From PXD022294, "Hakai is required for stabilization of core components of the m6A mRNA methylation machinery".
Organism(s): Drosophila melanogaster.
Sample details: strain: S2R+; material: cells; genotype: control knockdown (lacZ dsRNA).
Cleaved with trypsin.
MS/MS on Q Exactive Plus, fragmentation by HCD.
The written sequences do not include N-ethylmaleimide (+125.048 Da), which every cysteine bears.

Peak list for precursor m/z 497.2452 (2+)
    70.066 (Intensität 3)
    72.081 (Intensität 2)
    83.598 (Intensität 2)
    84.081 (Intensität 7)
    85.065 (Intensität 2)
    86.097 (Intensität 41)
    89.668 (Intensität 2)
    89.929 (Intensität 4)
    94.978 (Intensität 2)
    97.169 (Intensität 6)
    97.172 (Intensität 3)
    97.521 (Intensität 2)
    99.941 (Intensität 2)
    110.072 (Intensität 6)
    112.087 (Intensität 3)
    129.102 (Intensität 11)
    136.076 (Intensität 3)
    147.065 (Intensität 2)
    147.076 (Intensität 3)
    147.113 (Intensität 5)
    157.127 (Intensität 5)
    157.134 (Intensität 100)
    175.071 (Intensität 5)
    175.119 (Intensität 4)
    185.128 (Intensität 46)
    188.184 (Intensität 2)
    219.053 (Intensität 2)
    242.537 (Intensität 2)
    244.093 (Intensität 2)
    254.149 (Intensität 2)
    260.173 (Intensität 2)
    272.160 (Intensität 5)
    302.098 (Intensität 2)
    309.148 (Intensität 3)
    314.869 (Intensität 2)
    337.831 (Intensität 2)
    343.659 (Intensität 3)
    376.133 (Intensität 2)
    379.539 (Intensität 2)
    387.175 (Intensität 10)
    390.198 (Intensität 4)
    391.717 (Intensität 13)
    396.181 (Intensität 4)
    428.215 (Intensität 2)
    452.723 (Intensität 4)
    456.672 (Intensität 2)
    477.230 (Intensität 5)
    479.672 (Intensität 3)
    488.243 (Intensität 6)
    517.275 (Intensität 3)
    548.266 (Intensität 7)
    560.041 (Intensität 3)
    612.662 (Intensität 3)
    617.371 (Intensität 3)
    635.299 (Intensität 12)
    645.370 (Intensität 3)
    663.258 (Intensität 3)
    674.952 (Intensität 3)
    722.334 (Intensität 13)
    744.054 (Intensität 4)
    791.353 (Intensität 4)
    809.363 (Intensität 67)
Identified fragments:
147.113 → y(1) +K
390.198 → y(3) +NE
477.230 → y(4) +S
548.266 → y(5) +A
635.299 → y(6) +S
722.334 → y(7) +S
809.363 → y(8) +S
185.128 → b(2) +AL
272.160 → b(3) +S
129.102 → y(1)-H2O
309.148 → y(6)-H2O^2+
791.353 → y(8)-H2O
396.181 → y(8)-H2O^2+
452.723 → y(9)-H2O^2+
254.149 → b(3)-H2O
428.215 → b(5)-H2O
157.134 → a(2)
488.243 → p-H2O^2+
147.076 → int(SS-CO)
175.071 → int(SS)
244.093 → int(NE)
84.081 → immonium K-NH3
86.097 → immonium L/I
Peptide: ALSSSASNEK - 99%
Molecular formula: C39H68N12O18 | Theoretical neutral mass: 992.4775 Da | Mass error: -1.6 ppm | Intensity explained: 74% | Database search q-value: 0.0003 | Protein match: Protein MON2 homolog (mon2, Q9VLT1) | Location: 1050-1059 | Taxon: Drosophila melanogaster | Measured neutral mass: 992.476 Da | Residues whose order the peaks leave open: A1-L2, N8-E9